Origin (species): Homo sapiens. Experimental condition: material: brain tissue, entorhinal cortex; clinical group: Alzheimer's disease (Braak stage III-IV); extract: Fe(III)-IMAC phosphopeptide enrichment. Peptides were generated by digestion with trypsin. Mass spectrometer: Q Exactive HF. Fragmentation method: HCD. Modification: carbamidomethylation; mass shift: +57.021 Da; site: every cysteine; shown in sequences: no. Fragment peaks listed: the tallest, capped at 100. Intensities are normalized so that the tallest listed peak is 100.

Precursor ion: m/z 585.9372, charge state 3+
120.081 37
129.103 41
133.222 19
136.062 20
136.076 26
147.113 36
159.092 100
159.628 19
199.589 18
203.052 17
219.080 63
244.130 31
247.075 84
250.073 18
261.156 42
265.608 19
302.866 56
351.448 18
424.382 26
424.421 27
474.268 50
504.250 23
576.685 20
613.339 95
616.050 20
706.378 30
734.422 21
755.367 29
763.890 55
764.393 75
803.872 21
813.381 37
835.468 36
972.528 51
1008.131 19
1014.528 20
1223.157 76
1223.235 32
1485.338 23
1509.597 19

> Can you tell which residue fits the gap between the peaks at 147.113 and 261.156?
The gap comes to 114.043. The residue that fits is asparagine (N), residue mass 114.043.

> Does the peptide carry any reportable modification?
Affirmative: phosphorylation on T5.

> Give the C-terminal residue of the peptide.
It is lysine (K).

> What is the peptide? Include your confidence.
MDWGT[Phospho]LHTFIGGVNK
Conf.: 0.99
Also possible: none found

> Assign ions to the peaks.
y1 (147.113), y2 (261.156), y5 (474.268), y7 (734.422), y8 (835.468), y9 (972.528), y13++ (755.367), b2 (247.075), y1-H2O (129.103), y2-NH3 (244.130), y12-H3PO4++ (613.339), y13-H3PO4++ (706.378), y14-H3PO4++ (763.890), y14-H2O++ (803.872), a2 (219.080), imm(F) (120.081), imm(W) (159.092), y14-H3PO4++ iso1 (764.393)

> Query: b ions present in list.
b2.

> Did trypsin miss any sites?
Zero.

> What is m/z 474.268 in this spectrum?
The ion observed at m/z 474.268 is y5. It represents the last 5 residues (GGVNK), charge 1+.